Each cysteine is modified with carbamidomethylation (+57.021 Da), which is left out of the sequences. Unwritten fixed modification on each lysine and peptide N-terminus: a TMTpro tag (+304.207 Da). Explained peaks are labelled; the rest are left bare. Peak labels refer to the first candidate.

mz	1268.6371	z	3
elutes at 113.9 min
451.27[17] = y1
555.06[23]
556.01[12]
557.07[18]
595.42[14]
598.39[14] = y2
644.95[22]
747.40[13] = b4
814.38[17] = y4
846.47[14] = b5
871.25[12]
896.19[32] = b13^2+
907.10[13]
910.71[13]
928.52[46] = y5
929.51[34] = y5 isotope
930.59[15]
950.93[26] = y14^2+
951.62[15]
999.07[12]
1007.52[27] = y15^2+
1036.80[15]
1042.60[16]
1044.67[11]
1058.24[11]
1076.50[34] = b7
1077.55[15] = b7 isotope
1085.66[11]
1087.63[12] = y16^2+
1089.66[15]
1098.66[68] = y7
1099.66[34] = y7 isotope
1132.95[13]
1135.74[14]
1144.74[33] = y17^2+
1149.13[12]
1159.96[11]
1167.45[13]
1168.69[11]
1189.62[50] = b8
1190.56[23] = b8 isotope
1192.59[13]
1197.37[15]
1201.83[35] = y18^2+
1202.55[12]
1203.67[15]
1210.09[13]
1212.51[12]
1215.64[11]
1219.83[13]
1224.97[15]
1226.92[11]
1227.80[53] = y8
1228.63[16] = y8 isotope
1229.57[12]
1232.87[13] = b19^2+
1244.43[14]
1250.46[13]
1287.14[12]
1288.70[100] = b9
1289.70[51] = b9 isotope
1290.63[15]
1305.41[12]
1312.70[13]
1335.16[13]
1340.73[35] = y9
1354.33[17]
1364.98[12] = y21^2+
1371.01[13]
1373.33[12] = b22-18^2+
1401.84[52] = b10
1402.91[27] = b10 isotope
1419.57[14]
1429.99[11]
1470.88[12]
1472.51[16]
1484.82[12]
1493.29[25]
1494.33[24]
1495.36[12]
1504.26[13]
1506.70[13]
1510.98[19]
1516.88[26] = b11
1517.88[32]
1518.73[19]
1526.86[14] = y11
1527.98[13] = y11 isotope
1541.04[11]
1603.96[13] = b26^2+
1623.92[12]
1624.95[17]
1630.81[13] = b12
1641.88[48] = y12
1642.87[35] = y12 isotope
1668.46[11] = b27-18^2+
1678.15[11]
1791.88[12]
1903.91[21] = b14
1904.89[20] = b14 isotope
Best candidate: SPEEVTELVLDNCLCVN[Deamidated]GEIEGLNDTFK, probability 90%
Mods: deamidation on N17; Formula: C151[13C]14H265N35[15N]4O58S2; Error: +3.1 ppm; Explained intensity: 56%; Cleavages seen: 19 of 27; From protein: Acidic leucine-rich nuclear phosphoprotein 32 family member E (ANP32E, Q9BTT0); Organism: Homo sapiens; Measured neutral mass: 3802.889 Da; Stretches of unproven order: S1-E4, T6-E7, C15-V16, G18-E19, G22-L23, D25-T26

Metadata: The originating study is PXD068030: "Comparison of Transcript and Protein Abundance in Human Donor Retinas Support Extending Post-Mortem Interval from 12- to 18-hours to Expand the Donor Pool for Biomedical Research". Source species: Homo sapiens. Proteins were cut into peptides with trypsin. Spectra were acquired by CID fragmentation; the instrument was Orbitrap Eclipse. Low-resolution MS/MS; allow 0.5 m/z on fragment masses.